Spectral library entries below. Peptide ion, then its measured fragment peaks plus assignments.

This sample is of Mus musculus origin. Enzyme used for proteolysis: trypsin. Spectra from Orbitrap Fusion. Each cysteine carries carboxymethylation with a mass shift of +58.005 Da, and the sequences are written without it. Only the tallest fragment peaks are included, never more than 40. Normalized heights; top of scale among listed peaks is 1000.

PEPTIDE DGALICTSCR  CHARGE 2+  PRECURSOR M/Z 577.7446
685.232, 1000 = y5
798.316, 862 = y6
244.094, 804 = b3
173.057, 313 = b2
911.399, 288 = y7
357.180, 225 = b4
524.217, 130 = y4
199.073, 93
199.182, 77 = internal LI-CO
329.184, 71 = a4
216.099, 54 = a3
423.168, 52 = y3
175.120, 46 = y1
312.158, 38
667.222, 37 = y5-H2O
227.177, 30 = internal LI
668.212, 29 = y5-NH3
145.062, 27 = a2
706.324, 24
593.238, 24
157.135, 24 = internal AL-CO
628.333, 22
242.152, 22 = internal GAL
339.169, 20 = b4-H2O
336.136, 20 = y2
781.296, 19 = y6-NH3
982.436, 19 = y8
319.109, 19 = y2-NH3
406.142, 19 = y3-NH3
470.264, 19 = b5
442.269, 16 = a5
575.227, 16
507.188, 14 = y4-NH3
185.130, 14 = internal AL
425.244, 14
311.173, 13
780.308, 12 = y6-H2O
226.084, 11 = b3-H2O
156.030, 11
Conf.: firm